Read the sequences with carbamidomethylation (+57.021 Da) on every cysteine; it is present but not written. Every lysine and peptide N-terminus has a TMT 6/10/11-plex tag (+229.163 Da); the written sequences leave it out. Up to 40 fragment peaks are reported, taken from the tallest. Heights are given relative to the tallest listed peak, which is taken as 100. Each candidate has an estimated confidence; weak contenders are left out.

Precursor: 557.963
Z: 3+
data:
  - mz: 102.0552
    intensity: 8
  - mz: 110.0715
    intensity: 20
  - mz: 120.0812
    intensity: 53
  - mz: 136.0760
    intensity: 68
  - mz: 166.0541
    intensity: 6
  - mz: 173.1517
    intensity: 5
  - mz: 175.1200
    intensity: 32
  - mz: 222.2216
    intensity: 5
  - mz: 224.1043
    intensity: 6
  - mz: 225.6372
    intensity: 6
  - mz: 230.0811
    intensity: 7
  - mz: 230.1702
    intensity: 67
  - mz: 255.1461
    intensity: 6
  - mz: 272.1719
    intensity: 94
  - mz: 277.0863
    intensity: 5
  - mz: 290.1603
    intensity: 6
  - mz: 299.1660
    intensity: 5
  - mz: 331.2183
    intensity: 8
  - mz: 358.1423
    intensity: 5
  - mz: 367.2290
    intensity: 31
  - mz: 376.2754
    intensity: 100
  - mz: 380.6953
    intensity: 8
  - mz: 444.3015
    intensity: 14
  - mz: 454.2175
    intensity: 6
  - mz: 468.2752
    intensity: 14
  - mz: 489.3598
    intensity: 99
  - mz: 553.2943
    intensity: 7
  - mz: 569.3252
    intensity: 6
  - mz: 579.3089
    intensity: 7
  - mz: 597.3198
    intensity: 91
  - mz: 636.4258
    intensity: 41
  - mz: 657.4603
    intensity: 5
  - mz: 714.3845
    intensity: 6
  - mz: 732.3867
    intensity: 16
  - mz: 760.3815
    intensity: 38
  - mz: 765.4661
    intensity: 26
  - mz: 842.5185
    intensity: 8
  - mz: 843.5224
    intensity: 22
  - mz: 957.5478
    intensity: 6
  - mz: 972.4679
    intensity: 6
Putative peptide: HTEYM[Oxidation]EFLK
Est. probability: 99%
Close rivals: nothing close
Theoretical neutral mass: 1670.8744 Da | Cleavages seen: 8 of 8 | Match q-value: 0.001 | Residues whose order the peaks leave open: none
Annotation: {"y1": 376.28, "y2": 489.36, "b3": 597.32, "imm. Y": 136.08, "cleaved tag": 230.17, "imm. F": 120.08, "y3": 636.43, "b4": 760.38, "b1": 367.23, "y4": 765.47, "imm. H": 110.07, "a4": 732.39, "b2": 468.28, "imm. E": 102.06, "b4++": 380.70, "b3-H2O": 579.31, "b5++": 454.22, "a3": 569.33, "b3-H2O++": 290.16, "b6-CH4SO": 972.47, "b2-H2O++": 225.64, "b3++": 299.17, "internal M[Oxidation]E": 277.09}

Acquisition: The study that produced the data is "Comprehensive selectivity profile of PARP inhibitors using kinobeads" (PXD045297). Sample origin: Homo sapiens. Lysate mix (HEK293, K-562, placenta, HepG2) incubated with kinobeads and inhibitor dose series (30 uM start, 5-fold dilution); TMT labelled, no offline fractionation, Orbitrap LC-MS/MS. Sample details: material: lysate mix of HEK293, K-562, HepG2 cells and placenta; method: kinobeads pull-down, TMT labelled. Protease used: trypsin.